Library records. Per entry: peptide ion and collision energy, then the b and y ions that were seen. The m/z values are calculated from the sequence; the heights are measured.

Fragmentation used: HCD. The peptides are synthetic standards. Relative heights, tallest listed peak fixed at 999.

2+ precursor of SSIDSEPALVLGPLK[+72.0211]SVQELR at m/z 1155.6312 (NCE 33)
> m/z 175.07 int 37 annotation b2
> m/z 175.12 int 114 annotation y1
> m/z 288.16 int 27 annotation b3
> m/z 288.20 int 77 annotation y2
> m/z 403.18 int 79 annotation b4
> m/z 417.25 int 31 annotation y3
> m/z 490.21 int 23 annotation b5
> m/z 545.30 int 43 annotation y4
> m/z 619.26 int 30 annotation b6
> m/z 644.37 int 46 annotation y5
> m/z 731.40 int 138 annotation y6
> m/z 787.35 int 23 annotation b8
> m/z 900.43 int 43 annotation b9
> m/z 931.52 int 70 annotation y7
> m/z 999.50 int 35 annotation b10
> m/z 1141.66 int 450 annotation y9
> m/z 1198.68 int 999 annotation y10
> m/z 1311.76 int 800 annotation y11
> m/z 1410.83 int 435 annotation y12
> m/z 1523.92 int 163 annotation y13
> m/z 1594.95 int 61 annotation y14
> m/z 1692.01 int 597 annotation y15

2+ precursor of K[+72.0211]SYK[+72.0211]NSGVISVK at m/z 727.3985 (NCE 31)
> m/z 147.11 int 748 annotation y1
> m/z 246.18 int 274 annotation y2
> m/z 288.16 int 608 annotation b2
> m/z 333.21 int 834 annotation y3
> m/z 446.30 int 586 annotation y4
> m/z 451.22 int 705 annotation b3
> m/z 455.22 int 132 annotation b7++
> m/z 502.29 int 111 annotation y9++
> m/z 504.75 int 6 annotation b8++
> m/z 545.37 int 65 annotation y5
> m/z 583.82 int 213 annotation y10++
> m/z 602.39 int 105 annotation y6
> m/z 604.81 int 97 annotation b10++
> m/z 627.34 int 122 annotation y11++
> m/z 651.33 int 213 annotation b4
> m/z 654.35 int 46 annotation b11++
> m/z 689.42 int 219 annotation y7
> m/z 765.38 int 80 annotation b5
> m/z 803.46 int 999 annotation y8
> m/z 852.41 int 21 annotation b6
> m/z 909.43 int 22 annotation b7
> m/z 1003.58 int 541 annotation y9
> m/z 1008.50 int 74 annotation b8
> m/z 1166.64 int 472 annotation y10
> m/z 1208.62 int 13 annotation b10
> m/z 1253.67 int 554 annotation y11

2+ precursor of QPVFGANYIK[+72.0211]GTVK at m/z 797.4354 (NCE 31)
> m/z 147.11 int 670 annotation y1
> m/z 226.12 int 184 annotation b2
> m/z 246.18 int 262 annotation y2
> m/z 325.19 int 338 annotation b3
> m/z 347.23 int 195 annotation y3
> m/z 404.25 int 775 annotation y4
> m/z 440.76 int 49 annotation y7++
> m/z 497.78 int 28 annotation y8++
> m/z 529.28 int 51 annotation b5
> m/z 533.30 int 73 annotation y9++
> m/z 600.31 int 32 annotation b6
> m/z 604.37 int 896 annotation y5
> m/z 624.32 int 52 annotation b11++
> m/z 635.35 int 63 annotation y11++
> m/z 684.88 int 8 annotation y12++
> m/z 714.36 int 17 annotation b7
> m/z 717.45 int 459 annotation y6
> m/z 733.41 int 61 annotation y13++
> m/z 877.42 int 82 annotation b8
> m/z 880.51 int 318 annotation y7
> m/z 994.56 int 522 annotation y8
> m/z 1065.59 int 210 annotation y9
> m/z 1122.62 int 999 annotation y10
> m/z 1247.64 int 5 annotation b11
> m/z 1269.68 int 420 annotation y11
> m/z 1348.69 int 13 annotation b12
> m/z 1368.75 int 234 annotation y12
> m/z 1447.76 int 26 annotation b13
> m/z 1465.80 int 33 annotation y13

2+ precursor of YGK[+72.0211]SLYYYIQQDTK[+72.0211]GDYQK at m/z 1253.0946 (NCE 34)
> m/z 147.11 int 230 annotation y1
> m/z 421.21 int 999 annotation b3
> m/z 438.23 int 323 annotation y3
> m/z 508.24 int 183 annotation b4
> m/z 610.28 int 897 annotation y5
> m/z 621.32 int 206 annotation b5
> m/z 810.40 int 172 annotation y6
> m/z 911.45 int 620 annotation y7
> m/z 1026.47 int 303 annotation y8
> m/z 1154.53 int 254 annotation y9
> m/z 1282.59 int 428 annotation y10
> m/z 1395.68 int 485 annotation y11
> m/z 1558.74 int 475 annotation y12
> m/z 1721.80 int 361 annotation y13

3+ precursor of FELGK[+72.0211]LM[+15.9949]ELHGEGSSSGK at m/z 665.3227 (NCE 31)
> m/z 147.11 int 292 annotation y1
> m/z 204.13 int 132 annotation y2
> m/z 277.12 int 999 annotation b2
> m/z 291.17 int 77 annotation y3
> m/z 378.20 int 82 annotation y4
> m/z 390.20 int 77 annotation b3
> m/z 447.22 int 7 annotation b4
> m/z 454.23 int 3 annotation b7++
> m/z 465.23 int 46 annotation y5
> m/z 479.73 int 28 annotation y10++
> m/z 522.25 int 123 annotation y6
> m/z 544.25 int 31 annotation y11++
> m/z 617.77 int 53 annotation y12++
> m/z 651.29 int 22 annotation y7
> m/z 672.34 int 55 annotation b11++
> m/z 674.31 int 316 annotation y13++
> m/z 708.32 int 302 annotation y8
> m/z 765.37 int 10 annotation b13++
> m/z 774.37 int 207 annotation y14++
> m/z 802.88 int 494 annotation y15++
> m/z 845.37 int 237 annotation y9
> m/z 852.40 int 35 annotation b15++
> m/z 859.42 int 522 annotation y16++
> m/z 923.95 int 68 annotation y17++
> m/z 924.43 int 136 annotation b17++
> m/z 958.46 int 72 annotation y10
> m/z 1087.50 int 90 annotation y11
> m/z 1149.59 int 13 annotation b9
> m/z 1234.54 int 43 annotation y12
> m/z 1347.62 int 30 annotation y13
> m/z 1604.76 int 3 annotation y15

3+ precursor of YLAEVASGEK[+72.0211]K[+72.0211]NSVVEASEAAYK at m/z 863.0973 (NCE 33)
> m/z 147.11 int 184 annotation y1
> m/z 277.15 int 683 annotation b2
> m/z 310.18 int 276 annotation y2
> m/z 348.19 int 322 annotation b3
> m/z 381.21 int 174 annotation y3
> m/z 452.25 int 200 annotation y4
> m/z 477.23 int 284 annotation b4
> m/z 576.30 int 143 annotation b5
> m/z 581.29 int 123 annotation y5
> m/z 647.34 int 97 annotation b6
> m/z 668.33 int 247 annotation y6
> m/z 734.37 int 50 annotation y13++
> m/z 734.37 int 50 annotation b7
> m/z 739.36 int 410 annotation y7
> m/z 791.39 int 36 annotation b8
> m/z 834.43 int 30 annotation y14++
> m/z 868.40 int 566 annotation y8
> m/z 920.44 int 71 annotation b9
> m/z 967.47 int 999 annotation y9
> m/z 1066.54 int 254 annotation y10
> m/z 1120.55 int 107 annotation y20++
> m/z 1120.55 int 107 annotation b10
> m/z 1153.57 int 230 annotation y11
> m/z 1267.62 int 266 annotation y12
> m/z 1320.67 int 39 annotation b11
> m/z 1467.73 int 67 annotation y13